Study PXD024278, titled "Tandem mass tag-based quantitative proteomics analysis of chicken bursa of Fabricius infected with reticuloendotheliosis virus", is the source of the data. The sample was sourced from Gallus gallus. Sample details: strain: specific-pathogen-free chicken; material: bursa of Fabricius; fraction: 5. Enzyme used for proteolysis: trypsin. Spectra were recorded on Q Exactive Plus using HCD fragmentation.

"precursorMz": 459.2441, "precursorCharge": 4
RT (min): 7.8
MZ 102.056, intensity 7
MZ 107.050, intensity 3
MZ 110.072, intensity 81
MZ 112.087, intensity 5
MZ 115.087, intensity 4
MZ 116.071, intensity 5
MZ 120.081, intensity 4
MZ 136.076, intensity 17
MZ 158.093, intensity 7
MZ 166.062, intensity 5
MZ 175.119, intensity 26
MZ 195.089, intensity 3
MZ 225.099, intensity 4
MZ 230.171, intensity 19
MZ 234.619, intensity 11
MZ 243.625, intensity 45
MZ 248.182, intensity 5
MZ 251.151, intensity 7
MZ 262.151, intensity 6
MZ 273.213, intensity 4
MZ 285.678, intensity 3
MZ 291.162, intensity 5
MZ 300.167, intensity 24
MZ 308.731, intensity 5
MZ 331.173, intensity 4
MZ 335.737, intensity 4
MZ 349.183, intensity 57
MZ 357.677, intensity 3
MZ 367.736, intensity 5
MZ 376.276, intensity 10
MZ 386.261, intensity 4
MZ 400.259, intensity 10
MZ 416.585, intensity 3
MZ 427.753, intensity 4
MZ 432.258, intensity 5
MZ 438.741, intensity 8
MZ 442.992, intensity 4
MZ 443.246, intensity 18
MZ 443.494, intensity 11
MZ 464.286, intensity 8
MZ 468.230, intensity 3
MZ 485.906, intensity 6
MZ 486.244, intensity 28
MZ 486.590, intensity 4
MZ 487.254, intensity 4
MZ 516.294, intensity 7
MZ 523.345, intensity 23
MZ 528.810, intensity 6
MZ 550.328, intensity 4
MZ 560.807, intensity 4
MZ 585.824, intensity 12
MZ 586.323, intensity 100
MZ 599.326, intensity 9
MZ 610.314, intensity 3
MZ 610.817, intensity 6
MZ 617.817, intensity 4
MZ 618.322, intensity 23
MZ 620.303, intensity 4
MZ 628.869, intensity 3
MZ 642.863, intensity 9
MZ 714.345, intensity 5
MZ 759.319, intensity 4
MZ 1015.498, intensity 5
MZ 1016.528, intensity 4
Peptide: [TMT6plex]-M[Oxidation]K[TMT6plex]EQEDLHSSR (prob. 99%)
Elemental formula: C70[13C]8H130N20[15N]2O26S
Error: +0.9 ppm
Explained intensity: 57%
Bonds covered: 9 of 10
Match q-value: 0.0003
Source protein: ADP-ribosylation factor GTPase-activating protein 3 (ARFGAP3, A0A8V0YLF1)
Position in protein: 303-313
Precursor neutral mass: 1832.947 Da
Residues the ladder does not order: Q4-E5
Interpreted peaks: y1 at 175.119, y2 at 262.151, y3 at 349.183, y4 at 486.244, y4(2+) at 243.625, y5 at 599.326, y5(2+) at 300.167, y6(2+) at 357.677, y10(3+) at 486.590, b2(2+) at 367.736, b3(2+) at 432.258, b5(2+) at 560.807, b6(2+) at 618.322, y1-17 at 158.093, y3-18 at 331.173, y4-18 at 468.230, y4-18(2+) at 234.619, y5-18(2+) at 291.162, p-64(4+) at 443.246, HS internal at 225.099, LH internal at 251.151, imm. E at 102.056, imm. H at 110.072, imm. R-17 at 112.087, cleaved tag at 230.171, p-64(4+) isotope at 443.494